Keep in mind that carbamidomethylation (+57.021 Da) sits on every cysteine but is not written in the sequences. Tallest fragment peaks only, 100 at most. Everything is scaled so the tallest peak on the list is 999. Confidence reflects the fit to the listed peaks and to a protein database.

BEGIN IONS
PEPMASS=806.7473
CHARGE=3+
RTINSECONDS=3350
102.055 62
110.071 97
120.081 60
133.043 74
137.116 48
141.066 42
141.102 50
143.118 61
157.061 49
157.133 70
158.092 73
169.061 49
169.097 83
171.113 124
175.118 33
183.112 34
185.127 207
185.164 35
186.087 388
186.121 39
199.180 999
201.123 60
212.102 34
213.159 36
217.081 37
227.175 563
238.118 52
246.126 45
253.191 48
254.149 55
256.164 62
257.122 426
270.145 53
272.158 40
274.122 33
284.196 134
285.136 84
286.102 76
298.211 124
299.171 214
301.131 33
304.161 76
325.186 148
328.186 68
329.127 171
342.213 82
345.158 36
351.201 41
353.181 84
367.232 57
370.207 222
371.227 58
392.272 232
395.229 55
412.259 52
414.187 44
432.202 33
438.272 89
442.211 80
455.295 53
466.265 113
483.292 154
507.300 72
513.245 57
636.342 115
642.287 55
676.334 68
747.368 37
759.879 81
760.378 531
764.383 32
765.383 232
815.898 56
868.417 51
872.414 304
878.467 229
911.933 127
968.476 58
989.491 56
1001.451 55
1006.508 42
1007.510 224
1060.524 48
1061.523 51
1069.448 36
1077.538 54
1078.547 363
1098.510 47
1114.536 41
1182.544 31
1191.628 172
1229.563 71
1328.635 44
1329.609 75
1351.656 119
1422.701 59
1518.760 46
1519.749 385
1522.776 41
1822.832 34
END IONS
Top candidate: IIANALSSEPACLAEIEEDK(+8.01)AR(+10.01) (confidence 99%)
Modifications: a heavy SILAC label on K20 and a heavy SILAC label on R22; Molecular formula: C89[13C]12H170N22[15N]6O37S; Precursor error: -1.1 ppm; Share of listed intensity explained: 72%; Bonds covered: 19 of 21; Species: Homo sapiens; Residues the ladder does not order: S8-E9
Labelled peaks: 199.180 [a2] | 227.175 [b2] | 760.378 [y13++] | 257.122 [ANA internal] | 186.087 [AN internal] | 1519.749 [y13] | 1078.547 [y9] | 765.383 [y6] | 392.272 [y3] | 878.467 [y7] | 1007.510 [y8] | 370.207 [IANA internal] | 299.171 [IAN internal] | 185.127 [y1] | 1191.628 [y10] | 329.127 [PAC internal] | 483.292 [b5] | 911.933 [y16++] | 298.211 [b3] | 1351.656 [y11] | 636.342 [y5] | 466.265 [b5-NH3] | 169.097 [PA internal] | 442.211 [PACL internal] | 133.043 [immonium C(cam)] | 158.092 [AN-CO internal] | 507.300 [y4] | 676.334 [y11++] | 256.164 [y2] | 102.055 [immonium E] | 201.123 [LS internal] | 1422.701 [y12] | 968.476 [y17++] | 513.245 [PACLA internal] | 815.898 [y14-H2O++] | 989.491 [y8-H2O] | 395.229 [b4-NH3] | 642.287 [PACLAE internal] | 254.149 [ALS-H2O internal] | 455.295 [a5] | 412.259 [b4] | 1061.523 [y9-NH3] | 868.417 [y15++] | 141.102 [PA-CO internal] | 246.126 [CL-CO internal] | 272.158 [ALS internal] | 217.081 [SE internal] | 747.368 [y6-H2O] | 345.158 [ACL internal] | 183.112 [LS-H2O internal] | 274.122 [CL internal]

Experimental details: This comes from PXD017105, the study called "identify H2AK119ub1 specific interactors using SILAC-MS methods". The sample material stems from Homo sapiens. Conditions of this sample: strain: HEK293T; material: nuclear extract pull-down; extract: mononucleosome pull-down, in-gel digest; bait: H2AK119ub1 mononucleosome and unmodified H2A mononucleosome mixed. Digest: trypsin. MS instrument: Q Exactive | fragmentation: HCD.